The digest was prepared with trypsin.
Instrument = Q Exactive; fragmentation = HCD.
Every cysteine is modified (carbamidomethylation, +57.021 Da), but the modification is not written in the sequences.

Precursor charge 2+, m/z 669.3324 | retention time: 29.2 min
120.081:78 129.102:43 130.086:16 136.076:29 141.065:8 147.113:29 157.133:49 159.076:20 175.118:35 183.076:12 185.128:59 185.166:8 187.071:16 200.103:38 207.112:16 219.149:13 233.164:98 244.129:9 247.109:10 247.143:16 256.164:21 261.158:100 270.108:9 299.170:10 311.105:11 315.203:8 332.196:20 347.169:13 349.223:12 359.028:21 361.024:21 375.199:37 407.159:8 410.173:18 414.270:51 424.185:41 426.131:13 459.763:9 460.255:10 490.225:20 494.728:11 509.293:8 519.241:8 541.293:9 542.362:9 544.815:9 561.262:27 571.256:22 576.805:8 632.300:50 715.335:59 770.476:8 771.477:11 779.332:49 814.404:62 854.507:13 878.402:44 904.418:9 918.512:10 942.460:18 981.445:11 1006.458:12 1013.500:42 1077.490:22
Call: LFAQVM[Oxidation]AADAER, 0.99
Modifications: oxidation on M6
Elemental formula: C57H92N16O19S
Theoretical neutral mass: 1336.6445 Da
Matched intensity: 51%
Backbone bonds with an ion: 9 of 11
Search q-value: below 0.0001
Residues the ladder does not order: L1-F2, A10-E11
Ion assignments: 261.158 (b(2)), 233.164 (a(2)), 120.081 (imm(F)), 814.404 (y(8)-CH4SO), 715.335 (y(7)-CH4SO), 632.300 (y(6)), 779.332 (y(7)), 878.402 (y(8)), 1013.500 (y(10)-CH4SO), 375.199 (y(3)), 175.118 (y(1)), 561.262 (y(5)), 1077.490 (y(10)), 332.196 (b(3)), 490.225 (y(4)), 942.460 (y(9)-CH4SO), 347.169 (int FAQ), 1006.458 (y(9)), 494.728 (y(9)-H2O++), 299.170 (int AQV), 460.255 (b(4))